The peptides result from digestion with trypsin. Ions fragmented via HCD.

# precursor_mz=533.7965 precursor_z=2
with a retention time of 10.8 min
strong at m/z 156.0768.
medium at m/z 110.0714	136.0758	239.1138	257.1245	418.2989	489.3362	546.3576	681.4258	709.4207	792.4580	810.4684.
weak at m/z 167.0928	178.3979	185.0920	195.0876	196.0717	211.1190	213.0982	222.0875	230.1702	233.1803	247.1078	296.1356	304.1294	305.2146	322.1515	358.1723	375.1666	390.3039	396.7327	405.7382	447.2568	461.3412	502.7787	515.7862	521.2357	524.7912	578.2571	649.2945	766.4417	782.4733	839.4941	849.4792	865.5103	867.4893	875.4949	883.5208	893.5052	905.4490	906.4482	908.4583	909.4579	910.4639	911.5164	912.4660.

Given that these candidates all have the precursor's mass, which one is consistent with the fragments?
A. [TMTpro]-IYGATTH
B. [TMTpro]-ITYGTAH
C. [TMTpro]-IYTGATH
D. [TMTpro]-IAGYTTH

It's D: [TMTpro]-IAGYTTH. Ion matches (b and y): 8 for A, 4 for B, 6 for C and 12 for D.

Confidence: 99%
Fragment ions:
mz,ion
156.0768,y1
546.3576,b3
709.4207,b4
110.0714,H immonium
418.2989,b1
810.4684,b5
257.1245,y2
681.4258,a4
489.3362,b2
239.1138,y2-H2O
792.4580,b5-H2O
136.0758,Y immonium
390.3039,a1
893.5052,b6-H2O
911.5164,b6
305.2146,tag ion
649.2945,y6
358.1723,y3
782.4733,a5
883.5208,a6
578.2571,y5
524.7912,precursor-H2O²⁺
521.2357,y4
461.3412,a2